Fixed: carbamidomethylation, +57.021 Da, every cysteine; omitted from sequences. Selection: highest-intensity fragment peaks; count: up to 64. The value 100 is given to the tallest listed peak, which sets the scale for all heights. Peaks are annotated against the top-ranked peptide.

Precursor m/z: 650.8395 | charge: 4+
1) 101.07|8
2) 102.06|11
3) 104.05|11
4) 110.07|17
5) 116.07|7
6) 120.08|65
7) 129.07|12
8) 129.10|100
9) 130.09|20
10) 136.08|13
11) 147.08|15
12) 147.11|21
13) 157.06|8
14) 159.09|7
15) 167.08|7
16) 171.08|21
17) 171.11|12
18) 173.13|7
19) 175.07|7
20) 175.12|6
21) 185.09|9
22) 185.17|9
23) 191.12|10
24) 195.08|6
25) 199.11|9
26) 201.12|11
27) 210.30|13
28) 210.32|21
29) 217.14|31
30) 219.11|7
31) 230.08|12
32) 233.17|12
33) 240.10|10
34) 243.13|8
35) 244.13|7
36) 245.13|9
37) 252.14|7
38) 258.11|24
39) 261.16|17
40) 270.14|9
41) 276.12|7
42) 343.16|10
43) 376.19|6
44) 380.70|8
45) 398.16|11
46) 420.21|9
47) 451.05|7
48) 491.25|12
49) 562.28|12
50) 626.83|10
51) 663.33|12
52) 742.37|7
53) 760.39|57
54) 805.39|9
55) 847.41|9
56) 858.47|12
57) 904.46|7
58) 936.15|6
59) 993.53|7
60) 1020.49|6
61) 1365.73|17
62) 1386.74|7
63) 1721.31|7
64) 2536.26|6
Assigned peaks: y1 at 147.11; y4 at 420.21; y5 at 491.25; y6 at 562.28; y7 at 663.33; y8 at 760.39; y8++ at 380.70; y9 at 847.41; b2 at 245.13; b11++ at 626.83; b12 at 1365.73; y1-H2O at 129.10; y1-NH3 at 130.09; y2-H2O at 244.13; y8-H2O at 742.37; a2 at 217.14; int PTA-H2O at 252.14; int SST-H2O at 258.11; int PTA at 270.14; int SST at 276.12; int DLF at 376.19; imm(M) at 104.05; imm(H) at 110.07; imm(F) at 120.08
Leading candidate: MLKPGNHVDLFLISSTSPTAAGTDK
Estimated confidence: 90%
Calculated monoisotopic mass: 2599.3316 Da; Error: -1.0 ppm; Share of listed intensity explained: 56%; Bond coverage: 10 of 24; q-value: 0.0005; Protein: Flp pilus assembly protein CpaB (cpaB3, Q0KCZ7); Residues: 152-176; Measured neutral mass: 2599.329 Da; Order not fixed by the main ion series: M1-L2, K3-F11, I13-T16, G22-D24

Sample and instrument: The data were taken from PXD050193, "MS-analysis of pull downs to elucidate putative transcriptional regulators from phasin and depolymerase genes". This sample is of Cupriavidus necator H16 origin. Sample details: strain: Re2058/pCB113 (derived from H16); material: promoter pull-down eluate from crude protein extract; medium: mineral salts medium with canola oil and urea; treatment: promoter DNA pull-down. Digestion of the proteins employed trypsin. Acquired on Q Exactive HF. Multiply charged fragments may be listed at their singly charged m/z, since the data were charge-deconvoluted.